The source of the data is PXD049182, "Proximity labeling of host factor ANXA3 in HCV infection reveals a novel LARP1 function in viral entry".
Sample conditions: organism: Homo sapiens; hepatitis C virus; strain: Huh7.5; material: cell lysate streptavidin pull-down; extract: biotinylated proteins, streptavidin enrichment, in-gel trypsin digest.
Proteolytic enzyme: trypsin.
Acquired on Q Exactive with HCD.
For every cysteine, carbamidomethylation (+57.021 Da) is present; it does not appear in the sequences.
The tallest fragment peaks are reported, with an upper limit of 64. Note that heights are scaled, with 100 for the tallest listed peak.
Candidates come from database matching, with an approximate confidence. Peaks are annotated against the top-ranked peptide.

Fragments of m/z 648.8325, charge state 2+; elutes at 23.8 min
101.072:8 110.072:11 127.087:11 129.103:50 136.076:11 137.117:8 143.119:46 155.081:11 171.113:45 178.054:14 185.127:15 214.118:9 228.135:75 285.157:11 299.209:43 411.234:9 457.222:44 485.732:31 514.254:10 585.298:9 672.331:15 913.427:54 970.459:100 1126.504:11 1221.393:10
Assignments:
y1	185.127
y6	585.298
y7	672.331
y10(2+)	457.222
y11	970.459
y11(2+)	485.732
b2	171.113
b3	228.135
a2	143.119
GP-28 internal	127.087
GP internal	155.081
GVG internal	214.118
What it could be:
* AVGVGPGSSAGSNAR[Label:13C(6)15N(4)]: confident, 99%
Formula: C45[13C]6H87N15[15N]4O20 | Monoisotopic mass: 1295.6457 Da | Precursor mass error: +3.6 ppm | Explained intensity: 62% | Source protein: Tight junction protein ZO-3 (TJP3, O95049) | Residues the ladder does not order: A1-V2, P6-S8, A10-A14